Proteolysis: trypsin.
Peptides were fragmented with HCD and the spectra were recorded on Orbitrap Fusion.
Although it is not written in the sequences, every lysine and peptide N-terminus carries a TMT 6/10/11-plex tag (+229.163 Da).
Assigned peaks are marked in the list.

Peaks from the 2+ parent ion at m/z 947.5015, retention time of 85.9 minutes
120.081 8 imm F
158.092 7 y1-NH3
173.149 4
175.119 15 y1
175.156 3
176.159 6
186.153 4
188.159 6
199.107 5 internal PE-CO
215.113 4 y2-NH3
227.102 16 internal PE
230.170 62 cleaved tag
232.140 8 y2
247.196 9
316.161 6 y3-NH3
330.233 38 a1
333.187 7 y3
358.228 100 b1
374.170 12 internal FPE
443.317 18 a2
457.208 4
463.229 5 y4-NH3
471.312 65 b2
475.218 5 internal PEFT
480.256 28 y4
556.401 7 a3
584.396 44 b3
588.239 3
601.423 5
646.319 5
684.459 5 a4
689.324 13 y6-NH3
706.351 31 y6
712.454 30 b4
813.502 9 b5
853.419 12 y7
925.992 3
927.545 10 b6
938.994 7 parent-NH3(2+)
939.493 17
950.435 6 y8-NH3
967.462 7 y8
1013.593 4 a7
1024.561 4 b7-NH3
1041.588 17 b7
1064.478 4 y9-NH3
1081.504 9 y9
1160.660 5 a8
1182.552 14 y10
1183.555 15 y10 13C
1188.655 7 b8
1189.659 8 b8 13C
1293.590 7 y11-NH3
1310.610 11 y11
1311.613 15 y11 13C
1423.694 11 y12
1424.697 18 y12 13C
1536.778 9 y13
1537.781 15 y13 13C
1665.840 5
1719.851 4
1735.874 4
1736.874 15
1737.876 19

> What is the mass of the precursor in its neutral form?
Multiplying (m/z − 1.00728) by 2 gives a neutral mass of 1892.988 Da.

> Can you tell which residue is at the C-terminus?
Arginine [R].

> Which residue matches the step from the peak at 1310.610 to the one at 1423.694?
Gap of 113.084 observed, consistent with residue mass 113.084 for leucine or isoleucine (L/I).

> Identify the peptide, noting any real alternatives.
* QLLQTNNFPEFTGR, 99%